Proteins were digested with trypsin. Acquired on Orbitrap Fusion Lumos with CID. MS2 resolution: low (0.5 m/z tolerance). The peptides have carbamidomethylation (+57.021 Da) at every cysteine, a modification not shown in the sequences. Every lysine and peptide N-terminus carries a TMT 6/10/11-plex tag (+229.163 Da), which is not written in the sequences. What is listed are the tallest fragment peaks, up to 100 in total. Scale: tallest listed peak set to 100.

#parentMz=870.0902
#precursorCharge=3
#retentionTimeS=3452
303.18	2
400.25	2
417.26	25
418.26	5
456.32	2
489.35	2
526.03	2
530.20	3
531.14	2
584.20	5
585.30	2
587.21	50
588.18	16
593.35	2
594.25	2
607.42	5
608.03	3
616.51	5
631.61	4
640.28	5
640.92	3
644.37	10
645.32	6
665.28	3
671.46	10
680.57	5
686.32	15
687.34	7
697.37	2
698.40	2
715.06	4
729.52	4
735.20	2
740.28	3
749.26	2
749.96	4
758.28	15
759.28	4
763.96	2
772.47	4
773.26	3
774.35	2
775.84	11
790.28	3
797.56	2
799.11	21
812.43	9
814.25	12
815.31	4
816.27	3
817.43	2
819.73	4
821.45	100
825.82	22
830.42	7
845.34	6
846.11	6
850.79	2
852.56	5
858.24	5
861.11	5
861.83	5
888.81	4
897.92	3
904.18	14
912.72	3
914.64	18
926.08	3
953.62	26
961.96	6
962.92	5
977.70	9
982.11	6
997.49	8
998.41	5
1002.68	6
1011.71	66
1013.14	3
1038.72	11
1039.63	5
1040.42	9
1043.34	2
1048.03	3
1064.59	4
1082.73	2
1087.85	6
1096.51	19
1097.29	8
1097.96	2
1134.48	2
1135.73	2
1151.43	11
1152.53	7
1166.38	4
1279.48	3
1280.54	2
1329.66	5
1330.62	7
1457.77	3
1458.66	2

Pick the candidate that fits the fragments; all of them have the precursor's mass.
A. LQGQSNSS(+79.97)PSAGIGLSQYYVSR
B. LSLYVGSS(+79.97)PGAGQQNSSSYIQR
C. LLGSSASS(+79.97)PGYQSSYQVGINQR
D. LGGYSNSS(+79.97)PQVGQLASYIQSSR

Pick C, LLGSSASS(+79.97)PGYQSSYQVGINQR. How many b and y ions match? 4 for A, 4 for B, 22 for C and 5 for D.

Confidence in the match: strong, 90%
Fragment matches: {"b17^2": 1011.71, "y5": 587.21, "y3": 417.26, "y14^2": 799.11, "b19^2": 1096.51, "y5 13C": 588.18, "b6": 758.28, "y6": 686.32, "y7": 814.25, "y10": 1151.43, "y8": 977.70, "b18^2": 1040.42, "y10 13C": 1152.53, "b7": 845.34, "b11": 1329.66, "y11^2": 640.28, "y3 13C": 418.26, "y9": 1064.59, "y7 13C": 815.31, "b10": 1166.38, "b6 13C": 759.28, "y4": 530.20, "y11": 1279.48, "b2": 456.32, "y11 13C": 1280.54, "y2": 303.18}